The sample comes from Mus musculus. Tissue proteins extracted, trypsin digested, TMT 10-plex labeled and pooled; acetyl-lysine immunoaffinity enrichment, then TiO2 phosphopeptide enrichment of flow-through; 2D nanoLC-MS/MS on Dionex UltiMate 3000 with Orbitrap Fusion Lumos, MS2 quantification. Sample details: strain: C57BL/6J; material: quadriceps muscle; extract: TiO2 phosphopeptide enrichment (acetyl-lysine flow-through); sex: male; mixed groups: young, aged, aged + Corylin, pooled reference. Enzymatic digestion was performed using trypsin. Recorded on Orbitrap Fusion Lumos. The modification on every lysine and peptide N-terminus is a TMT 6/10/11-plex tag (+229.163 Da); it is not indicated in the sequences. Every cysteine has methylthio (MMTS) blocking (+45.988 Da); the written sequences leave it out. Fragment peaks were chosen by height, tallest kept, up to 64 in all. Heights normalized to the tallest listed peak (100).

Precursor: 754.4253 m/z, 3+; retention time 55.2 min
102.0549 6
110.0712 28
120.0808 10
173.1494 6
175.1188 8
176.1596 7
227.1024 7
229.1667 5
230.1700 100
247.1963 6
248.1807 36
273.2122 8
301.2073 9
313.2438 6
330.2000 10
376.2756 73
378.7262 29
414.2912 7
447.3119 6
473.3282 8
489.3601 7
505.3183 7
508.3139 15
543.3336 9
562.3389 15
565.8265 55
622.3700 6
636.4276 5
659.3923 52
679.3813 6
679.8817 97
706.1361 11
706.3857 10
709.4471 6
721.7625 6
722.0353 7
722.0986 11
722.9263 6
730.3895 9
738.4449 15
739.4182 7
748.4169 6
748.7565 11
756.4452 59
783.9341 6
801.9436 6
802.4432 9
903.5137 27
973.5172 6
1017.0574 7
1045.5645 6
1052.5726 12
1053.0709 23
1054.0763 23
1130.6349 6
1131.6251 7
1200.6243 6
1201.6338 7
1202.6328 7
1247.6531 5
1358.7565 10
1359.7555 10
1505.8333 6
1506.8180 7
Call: ALEKDDLDFPPGEK
Match confidence: 0.99
Lower-ranked matches: nothing close
Mods: only the fixed ones
Precursor error: -0.8 ppm
Explained intensity: 66%
Backbone bonds with an ion: 12 of 13
Protein match: SH3 and cysteine-rich domain-containing protein 3 (Stac3, Q8BZ71)
Position in protein: 256-269
Protein's organism: Mus musculus
Fragment ions:
376.28 → y1
505.32 → y2
562.34 → y3
659.39 → y4
330.20 → y4²⁺
756.45 → y5
378.73 → y5²⁺
903.51 → y6
1131.63 → y8
301.21 → b1
414.29 → b2
543.33 → b3
508.31 → b5²⁺
565.83 → b6²⁺
622.37 → b7²⁺
1358.76 → b8
679.88 → b8²⁺
1505.83 → b9
801.94 → b10²⁺
739.42 → y5-NH3
273.21 → a1
748.42 → prec-H2O³⁺
748.76 → prec-NH3³⁺
102.05 → immonium E
120.08 → immonium F
230.17 → tag ion
802.44 → b10²⁺ 13C
1359.76 → b8 13C